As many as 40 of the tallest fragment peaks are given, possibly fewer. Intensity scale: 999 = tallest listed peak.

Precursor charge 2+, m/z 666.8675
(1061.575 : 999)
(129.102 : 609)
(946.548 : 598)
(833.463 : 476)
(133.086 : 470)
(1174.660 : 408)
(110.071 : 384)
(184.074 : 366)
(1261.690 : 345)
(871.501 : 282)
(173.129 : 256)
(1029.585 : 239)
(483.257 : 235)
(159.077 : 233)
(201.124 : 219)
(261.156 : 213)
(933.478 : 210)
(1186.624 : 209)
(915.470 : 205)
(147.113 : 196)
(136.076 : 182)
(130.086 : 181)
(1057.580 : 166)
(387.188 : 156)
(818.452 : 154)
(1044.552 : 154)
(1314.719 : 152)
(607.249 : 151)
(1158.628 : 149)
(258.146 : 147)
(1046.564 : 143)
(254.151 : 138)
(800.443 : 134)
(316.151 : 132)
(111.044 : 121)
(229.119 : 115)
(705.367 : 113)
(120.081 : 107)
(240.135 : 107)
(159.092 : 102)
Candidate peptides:
1. ASLDISRKWEK [0.99]
Mods: none
Precursor mass error: +0.5 ppm
Explained intensity: 65%
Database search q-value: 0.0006
Species: Homo sapiens
Marked peaks:
(1061.575 : 999) [y8]
(129.102 : 609) [y1-H2O]
(946.548 : 598) [y7]
(833.463 : 476) [y6]
(133.086 : 470) [unknown]
(1174.660 : 408) [y9]
(110.071 : 384) [unknown]
(184.074 : 366) [unknown]
(1261.690 : 345) [y10]
(871.501 : 282) [b8]
(173.129 : 256) [SL-CO internal]
(1029.585 : 239) [a9]
(483.257 : 235) [unknown]
(159.077 : 233) [b2]
(201.124 : 219) [SL internal]
(261.156 : 213) [unknown]
(933.478 : 210) [unknown]
(1186.624 : 209) [b10]
(915.470 : 205) [unknown]
(147.113 : 196) [y1]
(136.076 : 182) [unknown]
(130.086 : 181) [y1-NH3]
(1057.580 : 166) [b9]
(387.188 : 156) [b4]
(818.452 : 154) [unknown]
(1044.552 : 154) [y8-NH3]
(1314.719 : 152) [unknown]
(607.249 : 151) [unknown]
(1158.628 : 149) [a10]
(258.146 : 147) [y2-H2O]
(1046.564 : 143) [unknown]
(254.151 : 138) [b3-H2O]
(800.443 : 134) [unknown]
(316.151 : 132) [SLD internal]
(111.044 : 121) [unknown]
(229.119 : 115) [LD internal]
(705.367 : 113) [unknown]
(120.081 : 107) [unknown]
(240.135 : 107) [unknown]
(159.092 : 102) [imm W]

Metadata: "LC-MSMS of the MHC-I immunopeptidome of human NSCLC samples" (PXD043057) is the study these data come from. The analysed material came from Homo sapiens. Conditions of this sample: material: lung tumor tissue; clinical group: non-small cell lung carcinoma; extract: MHC class I immunoprecipitation (W6/32), eluted peptides. Measurement was carried out with no protease digestion. Measurements were performed with orbitrap as the instrument.